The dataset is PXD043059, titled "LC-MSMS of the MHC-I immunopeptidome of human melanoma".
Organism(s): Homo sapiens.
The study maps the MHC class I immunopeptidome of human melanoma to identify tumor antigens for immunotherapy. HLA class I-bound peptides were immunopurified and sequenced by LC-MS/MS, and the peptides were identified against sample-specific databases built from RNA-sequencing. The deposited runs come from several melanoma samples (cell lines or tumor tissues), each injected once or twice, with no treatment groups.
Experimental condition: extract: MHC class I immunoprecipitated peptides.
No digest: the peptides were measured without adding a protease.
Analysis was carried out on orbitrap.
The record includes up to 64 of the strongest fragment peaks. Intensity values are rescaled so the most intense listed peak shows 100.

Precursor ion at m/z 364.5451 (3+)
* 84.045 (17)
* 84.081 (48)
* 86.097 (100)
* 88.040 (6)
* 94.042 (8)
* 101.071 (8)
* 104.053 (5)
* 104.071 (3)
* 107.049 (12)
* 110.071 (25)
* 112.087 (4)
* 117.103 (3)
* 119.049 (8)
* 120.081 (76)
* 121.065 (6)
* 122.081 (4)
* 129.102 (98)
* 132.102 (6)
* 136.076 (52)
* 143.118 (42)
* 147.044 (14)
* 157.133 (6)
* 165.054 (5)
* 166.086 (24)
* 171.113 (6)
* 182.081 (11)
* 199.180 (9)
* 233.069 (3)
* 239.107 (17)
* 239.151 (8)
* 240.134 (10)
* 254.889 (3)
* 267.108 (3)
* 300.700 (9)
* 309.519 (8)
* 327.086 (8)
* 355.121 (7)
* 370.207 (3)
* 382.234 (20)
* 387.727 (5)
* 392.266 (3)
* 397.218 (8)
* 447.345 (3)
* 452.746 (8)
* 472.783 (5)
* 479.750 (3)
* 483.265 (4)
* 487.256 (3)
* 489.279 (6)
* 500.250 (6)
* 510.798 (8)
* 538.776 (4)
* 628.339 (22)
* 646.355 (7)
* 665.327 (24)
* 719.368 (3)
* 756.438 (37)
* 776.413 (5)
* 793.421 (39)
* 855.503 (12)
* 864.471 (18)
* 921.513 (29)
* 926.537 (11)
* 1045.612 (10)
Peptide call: AVKKDRLDF, 99%
Molecular formula: C49H82N14O14
Theoretical neutral mass: 1090.6135 Da
Precursor mass error: -0.0 ppm
Intensity explained: 44%
Bond coverage: 5 of 8
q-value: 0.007
Source protein: Sentrin-specific protease 3 (SENP3, Q9H4L4)
Position in protein: 503-511
Stretches of unproven order: D5-D8
Explained peaks: 86.10 (immonium L/I) | 120.08 (immonium F) | 84.08 (immonium K-17) | 143.12 (a2) | 793.42 (y6) | 921.51 (y7) | 665.33 (y5) | 166.09 (y1) | 926.54 (b8) | 397.22 (y6^2+) | 452.75 (y7-17^2+) | 510.80 (y8^2+) | 500.25 (int(DRLD)) | 88.04 (immonium D) | 171.11 (b2) | 112.09 (immonium R-17)